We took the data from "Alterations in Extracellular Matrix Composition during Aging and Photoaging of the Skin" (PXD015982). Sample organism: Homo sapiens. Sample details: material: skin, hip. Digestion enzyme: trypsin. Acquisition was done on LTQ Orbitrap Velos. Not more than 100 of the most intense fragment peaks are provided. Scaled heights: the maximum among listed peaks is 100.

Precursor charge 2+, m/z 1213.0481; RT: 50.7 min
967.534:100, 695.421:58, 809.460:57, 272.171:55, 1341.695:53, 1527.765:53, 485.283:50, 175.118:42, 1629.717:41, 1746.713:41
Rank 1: VFC(+57.02)NM(+15.99)ETGETC(+57.02)ISANPLNVPR [probable, 90%]
Mods: carbamidomethylation on C3, oxidation on M5 and carbamidomethylation on C11
Monoisotopic mass: 2424.0872 Da
Error: -2.3 ppm
Explained intensity: 85%
Backbone bonds with an ion: 8 of 20
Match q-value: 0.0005
Protein match: Collagen alpha-1(III) chain (COL3A1, P02461)
Protein's organism: Homo sapiens
Residues the ladder does not order: V1-T7, G8-E9, T10-I12, S13-A14, P16-L17, N18-V19
Marked peaks:
mz,ion
967.534,y9
695.421,y6
809.460,y7
272.171,y2
1341.695,y12
1527.765,y14
485.283,y4
175.118,y1